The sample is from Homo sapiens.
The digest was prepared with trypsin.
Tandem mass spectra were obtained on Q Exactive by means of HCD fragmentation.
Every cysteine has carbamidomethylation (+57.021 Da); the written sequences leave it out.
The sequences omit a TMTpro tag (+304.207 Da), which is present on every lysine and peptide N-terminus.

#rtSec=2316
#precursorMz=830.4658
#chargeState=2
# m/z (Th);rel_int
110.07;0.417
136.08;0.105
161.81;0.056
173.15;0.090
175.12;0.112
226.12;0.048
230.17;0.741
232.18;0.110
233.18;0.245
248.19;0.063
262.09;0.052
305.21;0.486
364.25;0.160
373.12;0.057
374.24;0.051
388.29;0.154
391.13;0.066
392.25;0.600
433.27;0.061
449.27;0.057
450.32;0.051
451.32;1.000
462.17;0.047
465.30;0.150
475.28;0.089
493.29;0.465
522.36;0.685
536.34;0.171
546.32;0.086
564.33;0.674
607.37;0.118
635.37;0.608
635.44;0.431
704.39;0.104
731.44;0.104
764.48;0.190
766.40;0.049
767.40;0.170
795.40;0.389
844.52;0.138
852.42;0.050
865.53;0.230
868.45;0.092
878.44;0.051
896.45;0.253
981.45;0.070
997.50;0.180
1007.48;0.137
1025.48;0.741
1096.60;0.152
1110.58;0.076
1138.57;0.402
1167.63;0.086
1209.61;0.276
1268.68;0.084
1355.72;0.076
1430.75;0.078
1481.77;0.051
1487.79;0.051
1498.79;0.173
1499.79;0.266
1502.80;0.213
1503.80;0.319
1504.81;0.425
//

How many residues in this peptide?
10 amino acid residues.

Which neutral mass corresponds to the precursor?
1658.917 Da, i.e. (m/z − 1.00728) × 2.

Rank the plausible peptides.
STAACTELAK
Certainty: 99%

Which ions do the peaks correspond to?
451.32 y1, 522.36 y2, 635.44 y3, 764.48 y4, 865.53 y5, 433.27 y5^2, 1096.60 y7, 1167.63 y8, 1268.68 y9, 392.25 b1, 493.29 b2, 564.33 b3, 635.37 b4, 795.40 b5, 896.45 b6, 1025.48 b7, 1138.57 b8, 1209.61 b9, 475.28 b2-18, 546.32 b3-18, 878.44 b6-18, 1007.48 b7-18, 364.25 a1, 465.30 a2, 536.34 a3, 607.37 a4, 767.40 a5, 868.45 a6, 997.50 a7, 1110.58 a8, 262.09 internal-CT, 373.12 internal-CTE-18, 391.13 internal-CTE, 462.17 internal-ACTE, 305.21 intact tag